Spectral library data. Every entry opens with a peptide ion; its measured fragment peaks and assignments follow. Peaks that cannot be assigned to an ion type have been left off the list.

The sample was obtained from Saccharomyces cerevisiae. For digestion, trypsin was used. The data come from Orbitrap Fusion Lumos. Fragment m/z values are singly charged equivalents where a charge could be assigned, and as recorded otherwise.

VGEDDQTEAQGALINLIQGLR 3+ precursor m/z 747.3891
[
199.181 / 101 "int. LI-CO"
227.176 / 82 "int. LI"
228.134 / 81 "int. IN"
345.225 / 135 "y3+"
473.284 / 162 "y4+"
586.368 / 457 "y5+"
699.454 / 192 "y6+"
813.495 / 999 "y7+"
874.344 / 115 "b8+"
926.580 / 299 "y8+"
1039.664 / 222 "y9+"
1130.460 / 343 "b11+"
1167.733 / 103 "y11+"
1201.494 / 201 "b12+"
]
P(correct): 0.99

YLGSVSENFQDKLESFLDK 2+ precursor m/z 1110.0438
[
249.160 / 146 "a2+"
262.140 / 99 "y2+"
277.155 / 91 "b2+"
375.225 / 54 "y3+"
502.268 / 47 "b5-H2O+"
522.292 / 58 "y4+"
609.326 / 90 "y5+"
850.406 / 47 "b8+"
851.449 / 51 "y7+"
922.931 / 48 "b16++"
979.550 / 93 "y8+"
997.459 / 178 "b9+"
1369.700 / 49 "y11+"
1483.742 / 115 "y12+"
1681.808 / 52 "y14-H2O+"
1699.819 / 256 "y14+"
1942.941 / 183 "y17+"
2219.080 / 999 "precursor+"
]
P(correct): 0.99

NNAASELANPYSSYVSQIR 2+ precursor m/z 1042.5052
[
229.093 / 129 "b2+"
300.130 / 181 "b3+"
354.141 / 28 "b4-NH3+"
371.167 / 56 "b4+"
440.188 / 25 "b5-H2O+"
503.294 / 89 "y4+"
587.243 / 32 "b6+"
602.362 / 37 "y5+"
683.301 / 37 "b7-NH3+"
700.327 / 29 "b7+"
754.335 / 26 "b8-NH3+"
765.426 / 40 "y6+"
771.365 / 25 "b8+"
848.426 / 50 "y15-H2O++"
852.461 / 53 "y7+"
939.491 / 100 "y8+"
1102.556 / 54 "y9+"
1181.597 / 38 "y10-H2O+"
1199.608 / 999 "y10+"
1313.652 / 506 "y11+"
1384.689 / 422 "y12+"
1497.773 / 200 "y13+"
1626.816 / 83 "y14+"
1713.850 / 201 "y15+"
1784.895 / 87 "y16+"
]
P(correct): 0.99

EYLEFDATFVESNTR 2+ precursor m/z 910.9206
[
215.139 / 64 "int. LE-CO"
243.134 / 214 "int. LE"
249.124 / 31 "int. TF"
249.160 / 47 "int. YL-CO"
263.103 / 29 "int. FD"
265.119 / 466 "a2+"
275.103 / 109 "b2-H2O+"
277.155 / 31 "int. YL"
293.114 / 423 "b2+"
374.136 / 51 "int. EFD-H2O"
388.188 / 179 "b3-H2O+"
390.207 / 46 "y3+"
392.146 / 37 "int. EFD"
406.198 / 117 "b3+"
477.242 / 248 "y4+"
507.245 / 30 "a4+"
517.230 / 67 "b4-H2O+"
535.241 / 61 "b4+"
606.286 / 241 "y5+"
705.354 / 304 "y6+"
852.422 / 467 "y7+"
953.470 / 579 "y8+"
1006.493 / 62 "y9-H2O+"
1024.507 / 694 "y9+"
1122.514 / 31 "y10-NH3+"
1139.535 / 820 "y10+"
1268.593 / 71 "y11-H2O+"
1286.603 / 999 "y11+"
1397.634 / 141 "y12-H2O+"
1415.646 / 647 "y12+"
1528.731 / 223 "y13+"
]
P(correct): 0.99

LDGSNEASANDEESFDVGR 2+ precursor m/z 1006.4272
[
229.118 / 56 "b2+"
232.141 / 184 "y2+"
244.093 / 69 "int. NE"
286.140 / 35 "b3+"
297.119 / 29 "int. NEA-H2O"
315.130 / 52 "int. NEA"
331.125 / 27 "int. SNE"
331.209 / 398 "y3+"
388.147 / 30 "int. GSNE"
446.236 / 117 "y4+"
470.189 / 27 "b5-NH3+"
593.305 / 62 "y5+"
599.232 / 51 "b6-NH3+"
616.259 / 45 "b6+"
680.338 / 230 "y6+"
809.380 / 155 "y7+"
920.413 / 46 "y8-H2O+"
938.423 / 268 "y8+"
1053.450 / 228 "y9+"
1150.466 / 90 "y10-NH3+"
1167.493 / 449 "y10+"
1221.504 / 37 "y11-NH3+"
1238.530 / 546 "y11+"
1307.554 / 50 "y12-H2O+"
1308.542 / 80 "y12-NH3+"
1325.562 / 999 "y12+"
1378.579 / 95 "y13-H2O+"
1396.600 / 684 "y13+"
1507.630 / 72 "y14-H2O+"
1525.643 / 173 "y14+"
1639.689 / 86 "y15+"
]
P(correct): 0.99